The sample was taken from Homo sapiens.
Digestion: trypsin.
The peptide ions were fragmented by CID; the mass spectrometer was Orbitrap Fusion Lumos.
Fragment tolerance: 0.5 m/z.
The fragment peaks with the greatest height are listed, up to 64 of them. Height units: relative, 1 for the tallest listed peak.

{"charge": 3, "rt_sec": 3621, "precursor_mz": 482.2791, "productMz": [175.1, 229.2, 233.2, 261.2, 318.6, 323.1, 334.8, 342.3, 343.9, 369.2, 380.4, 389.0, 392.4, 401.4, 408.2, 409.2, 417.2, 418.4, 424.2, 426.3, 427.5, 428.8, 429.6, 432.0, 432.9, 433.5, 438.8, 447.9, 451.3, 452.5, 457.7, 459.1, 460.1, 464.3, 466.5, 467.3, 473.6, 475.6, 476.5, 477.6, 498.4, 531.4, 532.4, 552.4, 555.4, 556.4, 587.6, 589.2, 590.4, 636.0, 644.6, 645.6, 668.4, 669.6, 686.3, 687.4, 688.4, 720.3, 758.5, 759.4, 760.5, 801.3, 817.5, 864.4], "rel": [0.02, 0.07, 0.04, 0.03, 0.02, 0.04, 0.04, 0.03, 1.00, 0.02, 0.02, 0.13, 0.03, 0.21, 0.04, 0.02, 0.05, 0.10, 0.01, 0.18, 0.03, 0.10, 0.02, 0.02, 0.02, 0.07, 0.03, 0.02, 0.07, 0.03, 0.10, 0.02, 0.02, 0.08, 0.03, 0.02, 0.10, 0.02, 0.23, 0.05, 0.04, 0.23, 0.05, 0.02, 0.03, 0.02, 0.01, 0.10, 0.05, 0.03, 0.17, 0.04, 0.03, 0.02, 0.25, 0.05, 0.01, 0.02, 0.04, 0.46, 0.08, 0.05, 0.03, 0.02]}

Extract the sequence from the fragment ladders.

Converting the precursor at m/z 482.2791 (3+) to neutral mass gives 1443.815 Da.

Take water plus a proton (19.018) as the start and read the y series from the C-terminus:
y(n) 369.2: +350.2 = a gap that this step does not resolve
y(n) 426.3: +57.1 = G
y(n) 589.2: +162.9 = Y
y(n) 686.3: +97.1 = P
y(n) 801.3: +115.0 = D
Beyond the last y ion, up to the whole peptide (MH+): 643.5 = a gap that this step does not resolve

Series: b; read from: N-terminus; start: a proton (1.007):
b1 418.4: +417.4 = L/I with the terminal +304.21
b2 531.4: +113.0 = L/I
b3 644.6: +113.2 = L/I
b4 759.4: +114.8 = D

From these steps alone: (tmtpro)-LLLDPYG{350.2}. L stands for leucine or isoleucine, which have the same mass.

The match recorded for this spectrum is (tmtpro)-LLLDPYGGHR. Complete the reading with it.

350.2: GHR, 350.181 by calculation
Calculated mass 1443.816 Da; observed 1443.815 Da.

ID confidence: very strong
Fragment matches:
y6++	343.9
b4+	759.4
y6+	686.3
prec-H2O+++	476.5
b2+	531.4
y7++	401.4
y4+	426.3
b3+	644.6
y5+	589.2
y8++	457.7
b5++	428.8
b1+	418.4
b4+ isotope	760.5
y6+ isotope	687.4
b2+ isotope	532.4
y7+	801.3
b3+ isotope	645.6
y4-H2O+	408.2
b9++	636.0
y4+ isotope	427.5
y3+	369.2